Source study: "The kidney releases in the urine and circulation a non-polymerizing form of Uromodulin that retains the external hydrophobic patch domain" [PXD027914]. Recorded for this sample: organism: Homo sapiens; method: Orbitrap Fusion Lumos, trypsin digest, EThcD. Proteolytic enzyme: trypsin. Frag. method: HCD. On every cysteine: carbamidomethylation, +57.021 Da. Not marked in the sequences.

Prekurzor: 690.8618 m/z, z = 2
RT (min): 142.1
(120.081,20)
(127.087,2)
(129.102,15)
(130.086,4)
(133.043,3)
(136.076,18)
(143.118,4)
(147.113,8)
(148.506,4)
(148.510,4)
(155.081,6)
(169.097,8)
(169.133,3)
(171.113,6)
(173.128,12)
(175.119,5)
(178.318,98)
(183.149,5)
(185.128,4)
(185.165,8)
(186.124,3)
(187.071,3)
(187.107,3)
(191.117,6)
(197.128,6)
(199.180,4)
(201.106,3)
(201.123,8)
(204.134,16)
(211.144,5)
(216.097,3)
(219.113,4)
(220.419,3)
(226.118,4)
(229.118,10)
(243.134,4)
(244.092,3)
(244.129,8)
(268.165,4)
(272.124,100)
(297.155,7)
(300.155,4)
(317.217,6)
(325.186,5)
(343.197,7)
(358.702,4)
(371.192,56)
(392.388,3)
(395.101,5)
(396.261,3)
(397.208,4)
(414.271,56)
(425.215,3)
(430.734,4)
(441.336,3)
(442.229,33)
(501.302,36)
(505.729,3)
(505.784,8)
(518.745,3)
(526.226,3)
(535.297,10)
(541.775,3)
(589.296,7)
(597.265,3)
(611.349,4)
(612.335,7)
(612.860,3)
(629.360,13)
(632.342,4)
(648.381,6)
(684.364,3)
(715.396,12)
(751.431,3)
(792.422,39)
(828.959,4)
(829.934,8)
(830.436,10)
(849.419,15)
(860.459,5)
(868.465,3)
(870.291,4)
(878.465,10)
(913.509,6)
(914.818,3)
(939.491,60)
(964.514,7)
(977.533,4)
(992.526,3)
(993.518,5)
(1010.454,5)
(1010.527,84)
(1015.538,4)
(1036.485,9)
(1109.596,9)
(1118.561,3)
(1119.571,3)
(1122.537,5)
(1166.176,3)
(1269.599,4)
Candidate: [Carbamyl]-DLVAFYQSPLGK, probability 0.85
Formula: C64H97N15O19 | Calculated monoisotopic mass: 1379.7085 Da | Observed mass: 1379.709 Da
Peak identities:
147.113 y(1)+
204.134 y(2)+
317.217 y(3)+
414.271 y(4)+
501.302 y(5)+
629.360 y(6)+
792.422 y(7)+
939.491 y(8)+
1010.527 y(9)+
1109.596 y(10)+
272.124 b(2)+
371.192 b(3)+
442.229 b(4)+
589.296 b(5)+
129.102 y(1)-H2O+
130.086 y(1)-NH3+
186.124 y(2)-H2O+
187.107 y(2)-NH3+
396.261 y(4)-H2O+
611.349 y(6)-H2O+
612.335 y(6)-NH3+
992.526 y(9)-H2O+
244.129 a(2)+
343.197 a(3)+
143.118 int. VA-CO
171.113 int. VA
183.149 int. PL-CO
191.117 int. AF-CO
211.144 int. PL
216.097 int. QS
219.113 int. AF
268.165 int. PLG
526.226 int. FYQS
120.081 imm. F
136.076 imm. Y